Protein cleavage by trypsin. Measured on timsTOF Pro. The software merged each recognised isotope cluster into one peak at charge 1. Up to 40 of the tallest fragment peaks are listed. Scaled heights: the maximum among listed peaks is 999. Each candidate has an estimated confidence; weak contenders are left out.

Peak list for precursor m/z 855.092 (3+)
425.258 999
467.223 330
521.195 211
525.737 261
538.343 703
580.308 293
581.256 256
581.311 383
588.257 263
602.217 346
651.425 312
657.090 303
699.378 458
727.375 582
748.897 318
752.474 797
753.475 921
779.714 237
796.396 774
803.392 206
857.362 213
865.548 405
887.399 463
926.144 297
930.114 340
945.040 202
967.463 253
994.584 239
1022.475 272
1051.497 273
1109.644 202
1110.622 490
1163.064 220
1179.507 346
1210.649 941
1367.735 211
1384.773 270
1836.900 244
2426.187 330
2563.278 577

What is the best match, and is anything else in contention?
HTEVLFC(cam)YEQFDELTLLHLR
Confidence: firm
Lower-ranked matches: nothing close

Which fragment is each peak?
y_3 at 425.258; b_4 at 467.223; b_8^2 at 525.737; y_4 at 538.343; b_5 at 580.308; b_9-18^2 at 581.256; y_5 at 651.425; a_6 at 699.378; b_6 at 727.375; y_12-17^2 at 748.897; y_6 at 752.474; y_7 at 865.548; b_7 at 887.399; y_8 at 994.584; y_9 at 1109.644; y_18^2 at 1163.064; b_9 at 1179.507; y_11-17 at 1367.735; y_11 at 1384.773; y_14 at 1836.900; y_19 at 2426.187

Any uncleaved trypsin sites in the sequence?
None present.